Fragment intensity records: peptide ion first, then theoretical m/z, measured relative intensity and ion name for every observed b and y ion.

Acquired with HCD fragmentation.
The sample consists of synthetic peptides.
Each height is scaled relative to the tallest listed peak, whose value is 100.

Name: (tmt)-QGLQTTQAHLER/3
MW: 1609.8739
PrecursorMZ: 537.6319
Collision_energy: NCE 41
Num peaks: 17
175.119 48 y1
277.656 18 y4(2+)
304.162 17 y2
358.229 19 b1
415.250 94 b2
417.246 34 y3
528.334 100 b3
554.305 37 y4
625.342 42 y5
656.393 50 b4
753.400 34 y6
757.441 13 b5
854.448 26 y7
858.488 8 b6
955.496 17 y8
986.547 3 b7
1057.584 3 b8

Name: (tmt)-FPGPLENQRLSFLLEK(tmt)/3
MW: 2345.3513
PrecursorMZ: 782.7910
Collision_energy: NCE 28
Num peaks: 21
376.276 19 y1
377.239 100 b1
505.318 7 y2
531.313 3 b3
618.402 9 y3
634.851 9 b9(2+)
681.919 3 y9(2+)
691.393 3 b10(2+)
734.909 1 b11(2+)
738.940 20 y10(2+)
741.450 3 b5
808.443 3 b12(2+)
864.985 1 b13(2+)
870.492 7 b6
878.555 3 y5
908.530 3 y13(2+)
921.527 3 b14(2+)
937.041 3 y14(2+)
965.587 3 y6
985.567 73 y15(2+)
1078.671 3 y7

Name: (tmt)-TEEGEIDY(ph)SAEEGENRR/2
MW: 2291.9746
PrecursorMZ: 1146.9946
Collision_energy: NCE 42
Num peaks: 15
175.119 100 y1
331.218 52 b1
445.263 8 y3
460.260 59 b2
589.303 48 b3
631.327 11 y5
646.325 24 b4
760.370 3 y6
775.367 68 b5
888.451 16 b6
1003.478 60 b7
1059.939 2 b16(2+)
1246.508 4 b8
1290.511 5 y10
1405.538 3 y11

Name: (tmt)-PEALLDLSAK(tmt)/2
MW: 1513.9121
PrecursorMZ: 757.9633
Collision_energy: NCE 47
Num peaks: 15
327.223 2 b1
376.276 37 y1
447.313 20 y2
456.266 100 b2
527.303 84 b3
534.345 23 y3
640.387 37 b4
647.429 23 y4
753.471 9 b5
762.456 8 y5
868.498 37 b6
875.540 5 y6
981.582 4 b7
1059.661 1 y8
1068.614 2 b8

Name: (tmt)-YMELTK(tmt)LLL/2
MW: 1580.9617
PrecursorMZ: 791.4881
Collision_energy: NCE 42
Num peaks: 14
245.186 2 y2
393.234 82 b1
524.274 44 b2
612.857 68 b6(2+)
653.317 100 b3
669.399 35 b7(2+)
715.528 16 y4
725.941 9 b8(2+)
766.401 47 b4
816.576 17 y5
867.448 33 b5
929.660 10 y6
1058.702 7 y7
1189.743 10 y8

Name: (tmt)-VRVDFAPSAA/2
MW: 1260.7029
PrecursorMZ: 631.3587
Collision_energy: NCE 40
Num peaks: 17
161.092 28 y2
248.124 19 y3
329.239 7 b1
345.177 65 y4
416.214 5 y5
423.755 53 b5(2+)
459.274 84 b6(2+)
485.340 7 b2
507.800 67 b7(2+)
551.316 100 b8(2+)
584.408 5 b3
586.835 23 b9(2+)
699.435 63 b4
846.503 37 b5
917.541 72 b6
933.479 2 y9
1101.625 12 b8

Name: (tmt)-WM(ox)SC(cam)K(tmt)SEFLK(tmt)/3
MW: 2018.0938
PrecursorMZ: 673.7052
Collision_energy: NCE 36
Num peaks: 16
376.276 100 y1
416.250 62 b1
489.360 40 y2
563.285 10 b2
584.306 10 b5(2+)
605.384 27 y6(2+)
627.822 10 b6(2+)
636.428 60 y3
685.399 45 y7(2+)
692.344 26 b7(2+)
728.915 65 y8(2+)
765.471 24 y4
765.878 17 b8(2+)
802.433 17 y9(2+)
822.420 23 b9(2+)
852.503 41 y5

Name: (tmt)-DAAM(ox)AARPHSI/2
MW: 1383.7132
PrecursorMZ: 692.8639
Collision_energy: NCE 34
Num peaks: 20
110.071 11 immonium H
345.197 100 b1
356.193 12 y3
416.234 44 b2
453.246 62 y4
466.745 41 b7(2+)
487.271 47 b3
583.801 23 b9(2+)
609.347 9 y5
627.317 26 b10(2+)
634.307 8 b4
680.384 18 y6
705.344 8 b5
751.421 35 y7
776.381 9 b6
898.456 5 y8
932.482 9 b7
969.493 5 y9
1040.531 14 y10
1166.594 33 b9

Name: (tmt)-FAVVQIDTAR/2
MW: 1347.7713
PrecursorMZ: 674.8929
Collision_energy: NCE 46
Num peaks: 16
175.119 86 y1
246.156 16 y2
347.204 75 y3
377.239 58 b1
448.276 100 b2
462.231 7 y4
547.344 99 b3
575.315 4 y5
646.413 43 b4
703.373 4 y6
774.471 19 b5
802.442 6 y7
887.555 2 b6
901.510 4 y8
972.547 6 y9
1002.582 3 b7